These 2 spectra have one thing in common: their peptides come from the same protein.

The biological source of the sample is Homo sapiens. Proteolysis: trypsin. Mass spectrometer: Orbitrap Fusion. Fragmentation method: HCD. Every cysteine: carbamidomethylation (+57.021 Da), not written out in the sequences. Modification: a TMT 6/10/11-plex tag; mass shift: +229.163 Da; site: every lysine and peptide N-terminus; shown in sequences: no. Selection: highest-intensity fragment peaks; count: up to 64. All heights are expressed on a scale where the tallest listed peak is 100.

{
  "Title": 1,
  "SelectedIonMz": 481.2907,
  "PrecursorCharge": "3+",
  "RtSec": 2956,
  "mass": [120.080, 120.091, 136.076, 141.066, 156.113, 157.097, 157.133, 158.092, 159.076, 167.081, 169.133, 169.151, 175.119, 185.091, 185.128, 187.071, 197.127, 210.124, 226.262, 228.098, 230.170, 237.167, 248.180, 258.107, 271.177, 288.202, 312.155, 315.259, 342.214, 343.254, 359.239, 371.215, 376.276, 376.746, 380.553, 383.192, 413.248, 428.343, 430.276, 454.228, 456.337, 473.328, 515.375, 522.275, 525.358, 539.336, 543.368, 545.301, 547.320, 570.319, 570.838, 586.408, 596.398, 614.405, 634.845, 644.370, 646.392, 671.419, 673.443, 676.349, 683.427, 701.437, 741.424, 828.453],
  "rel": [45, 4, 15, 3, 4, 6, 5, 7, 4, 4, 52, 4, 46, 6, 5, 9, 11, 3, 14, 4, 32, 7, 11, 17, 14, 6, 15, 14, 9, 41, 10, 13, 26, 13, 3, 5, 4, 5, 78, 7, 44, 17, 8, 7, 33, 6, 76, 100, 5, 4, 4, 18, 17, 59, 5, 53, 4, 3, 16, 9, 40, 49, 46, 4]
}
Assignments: y5+ = 545.301; y4+ = 430.276; b3+ = 543.368; b4+ = 614.405; y6+ = 644.370; int(PV-CO) = 169.133; b5+ = 701.437; y7+ = 741.424; y1+ = 175.119; b2+ = 456.337; b1+ = 343.254; b5-H2O+ = 683.427; b3-H2O+ = 525.358; whole tag = 230.170; a4+ = 586.408; b4-H2O+ = 596.398; int(DAA) = 258.107; a5+ = 673.443; int(PVD) = 312.155; y2-NH3+ = 271.177; a1+ = 315.259; y7++ = 371.215; int(PV) = 197.127; y3+ = 359.239; int(DA) = 187.071; y3-NH3+ = 342.214; a3+ = 515.375; y1-NH3+ = 158.092; int(PVDAA) = 454.228; int(SP-CO) = 157.097; y2+ = 288.202; int(SP) = 185.091; int(AI-CO) = 157.133; int(PVDA) = 383.192; a2+ = 428.343; int(AI) = 185.128; int(SP-H2O) = 167.081; y4-NH3+ = 413.248; y8+ = 828.453; int(SA) = 159.076; int(SA-H2O) = 141.066
Peptide call: LLSASPVDAAIR
Confidence: almost certain, 99%
Also possible: none in contention

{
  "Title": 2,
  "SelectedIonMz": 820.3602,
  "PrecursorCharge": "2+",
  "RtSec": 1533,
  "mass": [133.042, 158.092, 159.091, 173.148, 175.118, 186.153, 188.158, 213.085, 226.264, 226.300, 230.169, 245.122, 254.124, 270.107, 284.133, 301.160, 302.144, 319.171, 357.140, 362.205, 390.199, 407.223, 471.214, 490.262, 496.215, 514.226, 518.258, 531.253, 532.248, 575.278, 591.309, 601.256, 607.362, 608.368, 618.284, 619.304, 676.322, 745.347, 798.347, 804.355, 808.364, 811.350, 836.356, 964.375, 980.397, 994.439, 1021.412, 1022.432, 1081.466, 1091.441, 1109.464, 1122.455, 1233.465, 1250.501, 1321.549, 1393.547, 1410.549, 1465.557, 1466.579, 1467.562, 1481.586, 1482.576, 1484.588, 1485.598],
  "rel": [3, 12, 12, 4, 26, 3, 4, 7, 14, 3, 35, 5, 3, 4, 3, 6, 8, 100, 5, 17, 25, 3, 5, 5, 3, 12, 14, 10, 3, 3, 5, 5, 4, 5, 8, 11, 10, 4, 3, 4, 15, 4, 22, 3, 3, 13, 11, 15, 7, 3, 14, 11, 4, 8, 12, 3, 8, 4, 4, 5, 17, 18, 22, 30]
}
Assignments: y3+ = 319.171; whole tag = 230.169; y1+ = 175.118; b1+ = 390.199; b5+ = 836.356; a1+ = 362.205; a5+ = 808.364; b6+ = 1022.432; b2+ = 518.258; b7+ = 1109.464; a6+ = 994.439; imm. W = 159.091; b9+ = 1321.549; y5-NH3+ = 514.226; y1-NH3+ = 158.092; y10+ = 1122.455; y9+ = 1021.412; b3+ = 619.304; y5+ = 531.253; b4+ = 676.322; y6+ = 618.284; y11+ = 1250.501; y3-NH3+ = 302.144; a7+ = 1081.466; int(PD) = 213.085; y3-H2O+ = 301.160; a2+ = 490.262; a3+ = 591.309; int(SPDG) = 357.140; y6-NH3+ = 601.256; y2-NH3+ = 245.122; p-H2O++ = 811.350; y7+ = 804.355; int(PDG) = 270.107; imm. C(cam) = 133.042; b7-H2O+ = 1091.441; y8+ = 964.375
Peptide call: CQTGCWSPDGSR
Confidence: almost certain, 99%
Also possible: none in contention

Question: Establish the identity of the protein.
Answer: Aladin (AAAS, Q9NRG9).

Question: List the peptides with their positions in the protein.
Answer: LLSASPVDAAIR (259-270), CQTGCWSPDGSR (331-342).

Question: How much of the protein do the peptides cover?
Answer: Sequence coverage: 24/546 residues, 4%.